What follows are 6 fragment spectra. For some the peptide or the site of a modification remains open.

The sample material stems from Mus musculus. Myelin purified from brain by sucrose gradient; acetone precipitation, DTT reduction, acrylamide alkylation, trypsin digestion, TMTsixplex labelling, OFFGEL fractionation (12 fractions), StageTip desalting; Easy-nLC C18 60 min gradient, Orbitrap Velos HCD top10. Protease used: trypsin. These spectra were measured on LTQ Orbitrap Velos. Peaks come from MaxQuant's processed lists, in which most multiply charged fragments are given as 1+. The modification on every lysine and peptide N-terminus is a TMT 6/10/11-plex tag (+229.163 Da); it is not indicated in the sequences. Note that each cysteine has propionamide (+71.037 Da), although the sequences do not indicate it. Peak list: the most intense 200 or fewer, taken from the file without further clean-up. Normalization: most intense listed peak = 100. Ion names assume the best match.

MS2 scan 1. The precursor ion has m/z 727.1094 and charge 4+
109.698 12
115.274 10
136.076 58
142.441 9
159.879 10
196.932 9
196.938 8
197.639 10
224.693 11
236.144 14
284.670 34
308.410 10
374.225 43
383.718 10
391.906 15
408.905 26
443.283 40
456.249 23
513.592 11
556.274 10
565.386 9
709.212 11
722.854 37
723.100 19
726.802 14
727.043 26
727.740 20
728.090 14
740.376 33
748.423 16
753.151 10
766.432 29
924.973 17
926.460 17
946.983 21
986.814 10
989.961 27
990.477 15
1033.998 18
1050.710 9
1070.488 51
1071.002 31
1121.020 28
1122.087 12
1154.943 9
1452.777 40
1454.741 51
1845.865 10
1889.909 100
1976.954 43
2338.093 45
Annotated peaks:
136.076	imm Y
374.225	b2
443.283	a3
556.274	int PPPTY
722.854	precursor-NH3(4+)
723.100	precursor-NH3(4+) 13C
740.376	y6
748.423	b6-H2O
766.432	b6
924.973	b15(2+)
926.460	y8
990.477	b16(2+)
1033.998	b17(2+)
1070.488	y18(2+)
1121.020	y19(2+)
1889.909	y16
1976.954	y17
2338.093	y20
Likeliest peptide: GSPPPTYSPSMRPTYMSVADEHLR
Reliability: 0.90
Other candidates: none
Modifications: only the fixed ones | Theoretical neutral mass: 2904.4101 Da | Explained intensity: 53% | Bond coverage: 10 of 23

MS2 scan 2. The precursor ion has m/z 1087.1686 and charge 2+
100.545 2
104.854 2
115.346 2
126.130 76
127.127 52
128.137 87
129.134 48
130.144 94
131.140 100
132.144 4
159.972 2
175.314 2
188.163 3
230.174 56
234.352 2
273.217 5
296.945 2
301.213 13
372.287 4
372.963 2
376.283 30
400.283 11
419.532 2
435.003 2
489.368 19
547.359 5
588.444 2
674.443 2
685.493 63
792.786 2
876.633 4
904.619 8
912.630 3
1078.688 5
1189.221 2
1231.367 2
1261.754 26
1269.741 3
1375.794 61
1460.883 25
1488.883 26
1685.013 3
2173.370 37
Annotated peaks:
126.130	reporter ion
127.127	reporter ion
128.137	reporter ion
129.134	reporter ion
130.144	reporter ion
131.140	reporter ion
132.144	reporter ion 13C
230.174	whole tag
273.217	a1
301.213	b1
372.287	a2
376.283	y1
400.283	b2
489.368	y2
547.359	b3
588.444	y3
685.493	y4
904.619	b4
912.630	y6
1261.754	b8
1375.794	b9
1460.883	a10
1488.883	b10
1685.013	b12
2173.370	precursor
Likeliest peptide: AVFKGGQDNIPVLK
Reliability: 0.99
Other candidates: none
Modifications: only the fixed ones | Theoretical neutral mass: 2172.3239 Da | Explained intensity: 95% | Bond coverage: 10 of 13

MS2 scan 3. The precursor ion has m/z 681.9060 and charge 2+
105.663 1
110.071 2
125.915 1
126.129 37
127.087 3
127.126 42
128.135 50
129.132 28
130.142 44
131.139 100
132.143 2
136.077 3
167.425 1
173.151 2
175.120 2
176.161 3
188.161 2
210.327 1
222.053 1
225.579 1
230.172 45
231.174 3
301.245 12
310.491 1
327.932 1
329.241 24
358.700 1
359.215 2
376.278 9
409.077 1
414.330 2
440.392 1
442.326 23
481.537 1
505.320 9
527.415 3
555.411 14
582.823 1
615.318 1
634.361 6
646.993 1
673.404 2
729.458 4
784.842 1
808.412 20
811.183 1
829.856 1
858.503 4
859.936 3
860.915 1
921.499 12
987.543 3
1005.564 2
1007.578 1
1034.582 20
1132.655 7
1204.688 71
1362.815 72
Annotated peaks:
126.129	reporter ion
127.126	reporter ion
128.135	reporter ion
129.132	reporter ion
130.142	reporter ion
131.139	reporter ion
132.143	reporter ion 13C
230.172	whole tag
231.174	whole tag 13C
301.245	a1
329.241	b1
376.278	y1
414.330	a2
442.326	b2
505.320	y2
527.415	a3
555.411	b3
634.361	y3
673.404	precursor-NH3(2+)
729.458	b4
808.412	y4
858.503	b5
921.499	y5
987.543	b6
1034.582	y6
1362.815	precursor
Likeliest peptide: VLICEEK
Reliability: 0.99
Other candidates: none
Modifications: only the fixed ones | Theoretical neutral mass: 1361.7994 Da | Explained intensity: 82% | Bond coverage: 6 of 6

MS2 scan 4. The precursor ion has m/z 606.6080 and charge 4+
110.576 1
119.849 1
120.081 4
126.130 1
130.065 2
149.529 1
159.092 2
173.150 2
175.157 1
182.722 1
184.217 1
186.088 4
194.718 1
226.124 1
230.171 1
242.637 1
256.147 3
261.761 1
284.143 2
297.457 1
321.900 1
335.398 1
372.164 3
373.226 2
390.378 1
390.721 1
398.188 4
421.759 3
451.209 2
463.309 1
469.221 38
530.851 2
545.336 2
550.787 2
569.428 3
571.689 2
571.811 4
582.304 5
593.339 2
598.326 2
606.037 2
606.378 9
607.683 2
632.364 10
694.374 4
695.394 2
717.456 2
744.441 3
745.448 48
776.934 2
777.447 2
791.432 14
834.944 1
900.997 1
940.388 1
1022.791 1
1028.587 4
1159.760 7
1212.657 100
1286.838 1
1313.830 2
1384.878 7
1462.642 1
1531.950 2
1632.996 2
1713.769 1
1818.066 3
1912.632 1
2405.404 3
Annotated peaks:
120.081	imm F
126.130	reporter ion
230.171	whole tag
463.309	y2
530.851	b6(2+)
694.374	y4
791.432	y5
1159.760	b7
1313.830	b9
1384.878	b10
1531.950	b11
1632.996	b12
Likeliest peptide: KGVLFGVPGAFTPGCSK
Reliability: 0.90
Other candidates: none
Modifications: only the fixed ones | Theoretical neutral mass: 2422.4015 Da | Explained intensity: 14% | Bond coverage: 8 of 16

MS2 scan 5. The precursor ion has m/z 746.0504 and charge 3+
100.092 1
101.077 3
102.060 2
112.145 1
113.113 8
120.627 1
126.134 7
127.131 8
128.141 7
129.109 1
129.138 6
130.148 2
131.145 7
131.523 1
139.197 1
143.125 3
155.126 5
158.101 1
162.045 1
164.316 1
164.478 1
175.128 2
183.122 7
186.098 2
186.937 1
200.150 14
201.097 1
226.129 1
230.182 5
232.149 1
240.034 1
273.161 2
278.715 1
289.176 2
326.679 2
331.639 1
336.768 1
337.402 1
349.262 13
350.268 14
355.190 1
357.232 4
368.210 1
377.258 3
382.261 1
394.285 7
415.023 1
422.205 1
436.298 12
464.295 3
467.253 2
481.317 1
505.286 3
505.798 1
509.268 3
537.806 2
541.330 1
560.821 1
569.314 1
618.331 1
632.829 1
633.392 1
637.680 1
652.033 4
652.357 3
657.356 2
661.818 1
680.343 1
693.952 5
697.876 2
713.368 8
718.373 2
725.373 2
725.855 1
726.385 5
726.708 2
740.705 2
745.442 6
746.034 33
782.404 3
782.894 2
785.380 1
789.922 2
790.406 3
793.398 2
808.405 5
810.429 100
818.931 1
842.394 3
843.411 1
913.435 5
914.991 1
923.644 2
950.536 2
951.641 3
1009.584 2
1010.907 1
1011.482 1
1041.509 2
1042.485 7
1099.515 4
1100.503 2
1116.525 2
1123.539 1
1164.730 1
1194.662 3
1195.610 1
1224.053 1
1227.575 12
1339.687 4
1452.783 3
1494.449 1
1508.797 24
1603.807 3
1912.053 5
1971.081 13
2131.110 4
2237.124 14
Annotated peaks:
126.134	reporter ion
127.131	reporter ion
128.141	reporter ion
129.138	reporter ion
130.148	reporter ion
131.145	reporter ion
326.679	b4(2+)
560.821	y7-NH3(2+)
569.314	y7(2+)
652.357	b4
913.435	b6
1099.515	b8
Likeliest peptide: HEGVSCDACLKGNFR
Reliability: 0.60
Other candidates: none

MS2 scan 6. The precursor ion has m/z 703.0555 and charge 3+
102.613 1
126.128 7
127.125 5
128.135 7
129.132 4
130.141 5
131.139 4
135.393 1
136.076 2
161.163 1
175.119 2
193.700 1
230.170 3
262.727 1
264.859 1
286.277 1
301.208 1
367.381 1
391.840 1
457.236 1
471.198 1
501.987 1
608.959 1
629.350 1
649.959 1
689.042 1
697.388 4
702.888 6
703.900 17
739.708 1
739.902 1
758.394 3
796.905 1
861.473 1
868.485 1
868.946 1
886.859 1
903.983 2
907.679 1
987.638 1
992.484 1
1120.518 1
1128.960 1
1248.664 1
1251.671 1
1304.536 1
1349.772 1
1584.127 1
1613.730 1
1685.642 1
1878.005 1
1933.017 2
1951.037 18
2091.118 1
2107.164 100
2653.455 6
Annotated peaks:
126.128	reporter ion
127.125	reporter ion
128.135	reporter ion
129.132	reporter ion
130.141	reporter ion
131.139	reporter ion
136.076	imm Y
175.119	y1
230.170	whole tag
301.208	b1
629.350	b5
697.388	precursor-NH3(3+)
739.902	y10(2+)
758.394	b6
903.983	y14(2+)
992.484	b8
1349.772	y9
1933.017	b14
2107.164	precursor
Likeliest peptide: AAGAEEYAQQEVVKR
Reliability: 0.90
Other candidates: none
Modifications: only the fixed ones | Theoretical neutral mass: 2106.1475 Da | Explained intensity: 68% | Bond coverage: 5 of 14